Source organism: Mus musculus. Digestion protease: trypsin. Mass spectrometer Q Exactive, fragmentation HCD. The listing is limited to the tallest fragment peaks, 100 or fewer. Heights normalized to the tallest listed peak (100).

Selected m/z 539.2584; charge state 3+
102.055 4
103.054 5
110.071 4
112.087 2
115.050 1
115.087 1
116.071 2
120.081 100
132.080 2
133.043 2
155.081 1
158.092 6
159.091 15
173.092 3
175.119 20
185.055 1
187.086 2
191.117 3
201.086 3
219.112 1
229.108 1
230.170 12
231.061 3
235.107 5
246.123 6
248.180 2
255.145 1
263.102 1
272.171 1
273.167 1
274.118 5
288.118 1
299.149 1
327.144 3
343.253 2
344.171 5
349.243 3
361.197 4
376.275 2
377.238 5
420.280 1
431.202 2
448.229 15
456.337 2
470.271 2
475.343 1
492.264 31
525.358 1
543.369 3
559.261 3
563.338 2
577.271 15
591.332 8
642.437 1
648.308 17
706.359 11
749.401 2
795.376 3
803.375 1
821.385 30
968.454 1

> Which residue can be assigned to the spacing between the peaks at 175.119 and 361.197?
The step is 186.078; tryptophan (W) has residue mass 186.079 and matches it.

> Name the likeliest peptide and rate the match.
* [TMT6plex]-FDVDDFAESWR (0.99)

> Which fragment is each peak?
175.119: y1, 361.197: y2, 448.229: y3, 577.271: y4, 648.308: y5, 795.376: y6, 377.238: b1, 492.264: b2, 591.332: b3, 706.359: b4, 821.385: b5, 968.454: b6, 158.092: y1-NH3, 344.171: y2-NH3, 431.202: y3-NH3, 559.261: y4-H2O, 803.375: b5-H2O, 349.243: a1, 563.338: a3, 173.092: AE-CO internal, 191.117: FA-CO internal, 201.086: AE internal, 219.112: FA internal, 231.061: DD internal, 235.107: DF-CO internal, 246.123: SW-CO internal, 263.102: DF internal, 274.118: SW internal, 288.118: AES internal, 102.055: imm. E, 112.087: imm. R-NH3, 120.081: imm. F, 159.091: imm. W, 230.170: whole tag

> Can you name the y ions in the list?
y1, y2, y3, y4, y5 and y6.

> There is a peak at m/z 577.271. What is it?
mz=577.271; ion=y4; description=the last 4 residues (ESWR), charge 1+

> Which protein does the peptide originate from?
BMP-binding endothelial regulator protein (Bmper, Q8CJ69), residues 517 to 527.

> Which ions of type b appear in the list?
b1, b2, b3, b4, b5 and b6.